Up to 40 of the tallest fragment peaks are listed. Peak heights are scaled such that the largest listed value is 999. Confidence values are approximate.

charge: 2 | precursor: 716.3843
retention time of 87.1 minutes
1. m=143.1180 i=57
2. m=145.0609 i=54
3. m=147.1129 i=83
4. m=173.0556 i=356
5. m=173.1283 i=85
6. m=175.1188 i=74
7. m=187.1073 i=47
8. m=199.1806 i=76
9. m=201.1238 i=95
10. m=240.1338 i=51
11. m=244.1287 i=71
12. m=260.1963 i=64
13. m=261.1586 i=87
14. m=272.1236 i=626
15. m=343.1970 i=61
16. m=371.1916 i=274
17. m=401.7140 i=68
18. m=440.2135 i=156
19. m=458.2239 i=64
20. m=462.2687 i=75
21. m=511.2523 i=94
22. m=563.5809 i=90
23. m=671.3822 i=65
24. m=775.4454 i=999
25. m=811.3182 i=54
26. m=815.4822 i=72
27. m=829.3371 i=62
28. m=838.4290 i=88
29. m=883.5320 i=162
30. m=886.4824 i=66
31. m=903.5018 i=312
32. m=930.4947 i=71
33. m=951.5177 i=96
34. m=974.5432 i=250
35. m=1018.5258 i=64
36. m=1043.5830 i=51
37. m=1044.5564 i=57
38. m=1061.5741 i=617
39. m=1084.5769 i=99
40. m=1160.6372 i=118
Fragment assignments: 175.12 (y1 +R), 775.45 (y7), 903.50 (y8 +Q), 974.54 (y9 +A), 1061.57 (y10 +S), 1160.64 (y11 +V), 173.06 (b1 +[Carbamyl]-E), 272.12 (b2 +V), 371.19 (b3 +V), 458.22 (b4 +S), 886.48 (y8-NH3), 440.21 (b4-H2O), 511.25 (b5-H2O), 145.06 (a1), 244.13 (a2), 343.20 (a3), 187.11 (internal VS), 261.16 (internal FL)
Possible identities: {"[Carbamyl]-EVVSAQPATFLAR": "confident"}
Mods: carbamylation on the N-terminus
Elemental formula: C63H102N18O20
Calculated mass: 1430.7518 Da
Explained intensity: 72%
Bond coverage: 7 of 12
Protein: Progranulin (GRN, P28799)
Residues: 498-510
Residues the ladder does not order: P7-A12

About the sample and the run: Organism: Homo sapiens. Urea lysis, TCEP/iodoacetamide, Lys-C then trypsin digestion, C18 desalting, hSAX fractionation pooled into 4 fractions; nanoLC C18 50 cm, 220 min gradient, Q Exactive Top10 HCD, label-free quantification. The sample: strain: NB4; material: cells; medium: RPMI-1640; method: label-free nanoLC-MS/MS, Q Exactive, Top10 HCD. Digested with trypsin. How were the ions fragmented? By HCD.